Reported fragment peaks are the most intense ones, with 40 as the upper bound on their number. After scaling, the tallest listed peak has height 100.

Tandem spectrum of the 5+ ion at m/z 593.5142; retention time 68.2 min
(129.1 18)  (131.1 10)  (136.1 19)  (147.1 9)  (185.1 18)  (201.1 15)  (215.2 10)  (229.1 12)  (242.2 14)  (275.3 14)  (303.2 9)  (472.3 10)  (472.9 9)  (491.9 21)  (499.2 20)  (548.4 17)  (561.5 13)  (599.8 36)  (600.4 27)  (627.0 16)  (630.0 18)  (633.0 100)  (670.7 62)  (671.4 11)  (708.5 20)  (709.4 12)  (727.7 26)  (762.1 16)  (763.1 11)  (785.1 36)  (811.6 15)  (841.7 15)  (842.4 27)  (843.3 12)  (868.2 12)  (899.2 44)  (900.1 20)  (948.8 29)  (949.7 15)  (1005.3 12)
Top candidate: LQQELDDLLVDLDHQRQSVSNLEKK
P(correct): 90%
Modifications: none; Backbone bonds with an ion: 11 of 24; Source protein: Myosin-9 (Myh9, Q8VDD5); Observed mass: 2962.535 Da
Annotated peaks:
(129.1 18)[y1-H2O]  (131.1 10)[unknown]  (136.1 19)[unknown]  (147.1 9)[y1]  (185.1 18)[unknown]  (201.1 15)[unknown]  (215.2 10)[unknown]  (229.1 12)[unknown]  (242.2 14)[b2]  (275.3 14)[y2]  (303.2 9)[unknown]  (472.3 10)[unknown]  (472.9 9)[unknown]  (491.9 21)[unknown]  (499.2 20)[b4]  (548.4 17)[unknown]  (561.5 13)[y14³⁺]  (599.8 36)[y15³⁺]  (600.4 27)[unknown]  (627.0 16)[unknown]  (630.0 18)[unknown]  (633.0 100)[y16³⁺]  (670.7 62)[y17³⁺]  (671.4 11)[unknown]  (708.5 20)[unknown]  (709.4 12)[unknown]  (727.7 26)[y12²⁺]  (762.1 16)[unknown]  (763.1 11)[unknown]  (785.1 36)[y13²⁺]  (811.6 15)[unknown]  (841.7 15)[y14²⁺]  (842.4 27)[b7]  (843.3 12)[b7 M+1]  (868.2 12)[unknown]  (899.2 44)[y15²⁺]  (900.1 20)[unknown]  (948.8 29)[y16²⁺]  (949.7 15)[unknown]  (1005.3 12)[y17²⁺]

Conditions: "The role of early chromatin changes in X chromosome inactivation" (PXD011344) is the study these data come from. The sample is from Mus musculus. The sample: strain: TX1072 female embryonic stem cell line or derived clone; material: embryonic stem cell nuclear extract; extract: anti-FLAG immunoprecipitation, on-bead digest. The digest was prepared with trypsin. These are HCD spectra acquired on Orbitrap Fusion. Fragments were measured at unit resolution, so match them within 0.5 m/z.